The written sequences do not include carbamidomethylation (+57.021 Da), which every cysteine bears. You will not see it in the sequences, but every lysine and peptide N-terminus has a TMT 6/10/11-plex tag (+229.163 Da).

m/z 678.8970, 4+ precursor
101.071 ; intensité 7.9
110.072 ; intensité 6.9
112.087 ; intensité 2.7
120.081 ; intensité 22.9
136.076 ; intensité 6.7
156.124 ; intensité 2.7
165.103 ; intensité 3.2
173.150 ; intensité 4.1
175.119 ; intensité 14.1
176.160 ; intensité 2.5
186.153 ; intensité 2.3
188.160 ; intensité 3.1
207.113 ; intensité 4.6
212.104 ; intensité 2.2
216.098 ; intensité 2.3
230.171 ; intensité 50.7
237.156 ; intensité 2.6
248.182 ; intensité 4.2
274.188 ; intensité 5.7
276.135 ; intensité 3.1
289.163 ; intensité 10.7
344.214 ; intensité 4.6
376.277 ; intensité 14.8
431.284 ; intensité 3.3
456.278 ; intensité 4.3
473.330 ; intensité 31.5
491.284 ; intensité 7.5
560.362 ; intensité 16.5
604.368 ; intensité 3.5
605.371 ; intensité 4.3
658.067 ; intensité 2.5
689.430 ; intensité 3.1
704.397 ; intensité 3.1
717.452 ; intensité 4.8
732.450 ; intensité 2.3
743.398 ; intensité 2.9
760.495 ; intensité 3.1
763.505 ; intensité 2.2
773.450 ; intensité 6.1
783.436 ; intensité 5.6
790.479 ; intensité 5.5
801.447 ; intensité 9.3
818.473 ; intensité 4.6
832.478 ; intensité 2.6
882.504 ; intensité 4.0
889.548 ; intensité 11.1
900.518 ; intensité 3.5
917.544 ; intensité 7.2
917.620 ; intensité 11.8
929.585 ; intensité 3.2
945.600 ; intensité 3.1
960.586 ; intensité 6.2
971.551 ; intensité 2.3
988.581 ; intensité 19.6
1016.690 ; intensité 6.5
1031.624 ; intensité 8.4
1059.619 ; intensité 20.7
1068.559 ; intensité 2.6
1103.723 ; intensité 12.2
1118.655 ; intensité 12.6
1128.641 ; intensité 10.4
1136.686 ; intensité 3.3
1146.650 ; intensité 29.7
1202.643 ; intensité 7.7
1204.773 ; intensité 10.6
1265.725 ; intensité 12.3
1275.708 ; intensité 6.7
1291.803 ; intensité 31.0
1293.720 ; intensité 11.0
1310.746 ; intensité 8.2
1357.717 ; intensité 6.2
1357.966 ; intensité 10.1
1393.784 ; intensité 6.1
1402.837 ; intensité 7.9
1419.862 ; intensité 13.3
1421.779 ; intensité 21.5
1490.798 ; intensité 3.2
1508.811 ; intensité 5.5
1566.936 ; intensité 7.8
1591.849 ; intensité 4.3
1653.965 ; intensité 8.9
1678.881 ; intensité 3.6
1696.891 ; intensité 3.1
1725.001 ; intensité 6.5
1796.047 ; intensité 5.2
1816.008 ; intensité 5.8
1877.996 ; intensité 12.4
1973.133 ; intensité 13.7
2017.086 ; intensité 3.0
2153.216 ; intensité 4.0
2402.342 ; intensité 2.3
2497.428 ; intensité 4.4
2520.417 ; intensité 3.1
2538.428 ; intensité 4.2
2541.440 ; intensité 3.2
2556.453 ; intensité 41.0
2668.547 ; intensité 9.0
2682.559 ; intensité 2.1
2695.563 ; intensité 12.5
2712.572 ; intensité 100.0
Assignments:
- 376.28: y1+ +K
- 473.33: y2+ +P
- 560.36: y3+ +S
- 917.62: y4+ +K
- 1016.69: y5+ +V
- 1103.72: y6+ +S
- 1204.77: y7+ +T
- 1291.80: y8+ +S
- 1419.86: y9+ +Q
- 1566.94: y10+ +F
- 1653.97: y11+ +S
- 1725.00: y12+ +A
- 1796.05: y13+ +A
- 237.16: b2++ +SR
- 818.47: b5+ +PFT
- 917.54: b6+ +V
- 988.58: b7+ +A
- 1059.62: b8+ +A
- 1146.65: b9+ +S
- 1293.72: b10+ +F
- 1421.78: b11+ +Q
- 1508.81: b12+ +S
- 1696.89: b14+ +TS
- 2153.22: b16+ +VK
- 1402.84: y9-NH3+
- 456.28: b2-NH3+
- 801.45: b5-NH3+
- 900.52: b6-NH3+
- 971.55: b7-NH3+
- 1128.64: b9-H2O+
- 1275.71: b10-H2O+
- 1490.80: b12-H2O+
- 1591.85: b13-H2O+
- 1678.88: b14-H2O+
- 790.48: a5+
- 889.55: a6+
- 960.59: a7+
- 1031.62: a8+
- 1118.66: a9+
- 1265.73: a10+
- 1393.78: a11+
- 2712.57: p+
- 216.10: internal QS
- 276.14: internal FQ
- 101.07: immonium Q
- 112.09: immonium R-NH3
- 120.08: immonium F
- 230.17: intact tag
Sequences that fit:
#1 SRPFTVAASFQSTSVKSPK 0.99
PTMs: only the fixed ones; Elemental formula: C114[13C]12H205N28[15N]3O34; Calculated mass: 2711.5579 Da; Intensity explained: 67%; Cleavages seen: 15 of 18; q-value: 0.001; Measured neutral mass: 2711.559 Da; Order not fixed by the main ion series: S1-R2, P3-T5

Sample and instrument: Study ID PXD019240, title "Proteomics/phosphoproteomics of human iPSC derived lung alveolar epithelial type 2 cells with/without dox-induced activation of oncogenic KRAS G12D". Species sampled: Homo sapiens. Conditions of this sample: strain: iPSC line with NKX2-1 GFP and SFTPC tdTomato reporters; material: iPSC-derived alveolar epithelial type 2 cells; genotype: doxycycline-inducible KRAS G12D in AAVS1; extract: whole proteome; tmt mix: doxycycline vs vehicle. Protease for the digest: trypsin. The instrument in this experiment was Q Exactive HF-X. Charge deconvolution was applied to those fragments whose charge was readable.